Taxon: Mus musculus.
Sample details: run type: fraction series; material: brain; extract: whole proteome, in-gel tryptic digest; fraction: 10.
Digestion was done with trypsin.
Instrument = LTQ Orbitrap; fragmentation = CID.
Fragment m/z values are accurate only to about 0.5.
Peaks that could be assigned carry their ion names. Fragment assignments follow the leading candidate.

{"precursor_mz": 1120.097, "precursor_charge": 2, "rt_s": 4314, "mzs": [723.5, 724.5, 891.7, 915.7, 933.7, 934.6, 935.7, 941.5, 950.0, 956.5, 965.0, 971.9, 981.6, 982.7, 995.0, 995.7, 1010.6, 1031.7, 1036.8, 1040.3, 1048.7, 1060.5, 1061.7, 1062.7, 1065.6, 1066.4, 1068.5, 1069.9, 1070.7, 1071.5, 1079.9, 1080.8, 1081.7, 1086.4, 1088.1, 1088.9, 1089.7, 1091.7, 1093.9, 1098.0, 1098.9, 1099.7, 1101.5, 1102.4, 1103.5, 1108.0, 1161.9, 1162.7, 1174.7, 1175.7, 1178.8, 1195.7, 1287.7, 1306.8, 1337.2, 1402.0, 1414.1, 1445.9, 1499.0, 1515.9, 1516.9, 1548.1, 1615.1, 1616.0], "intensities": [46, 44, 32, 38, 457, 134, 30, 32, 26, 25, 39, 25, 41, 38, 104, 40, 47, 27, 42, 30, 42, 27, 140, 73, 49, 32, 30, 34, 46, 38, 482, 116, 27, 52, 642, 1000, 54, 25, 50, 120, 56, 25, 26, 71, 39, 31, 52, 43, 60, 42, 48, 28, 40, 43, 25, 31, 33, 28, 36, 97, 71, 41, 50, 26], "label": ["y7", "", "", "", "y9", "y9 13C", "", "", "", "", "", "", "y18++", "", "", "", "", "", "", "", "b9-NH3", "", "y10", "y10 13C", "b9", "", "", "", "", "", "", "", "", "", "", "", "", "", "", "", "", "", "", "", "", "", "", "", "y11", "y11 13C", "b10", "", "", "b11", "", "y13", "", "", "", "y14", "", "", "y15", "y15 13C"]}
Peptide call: NYSM[Oxidation]IVNNLLKPISVESSSK (90%)
Theoretical neutral mass: 2238.1566 Da
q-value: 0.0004
Protein: Calcyclin-binding protein (Cacybp, Q9CXW3)
Organism: Mus musculus
Precursor neutral mass: 2238.179 Da
Residues whose order the peaks leave open: N1-Y2, S3-I5, N8-L9, P12-I13, S14-K20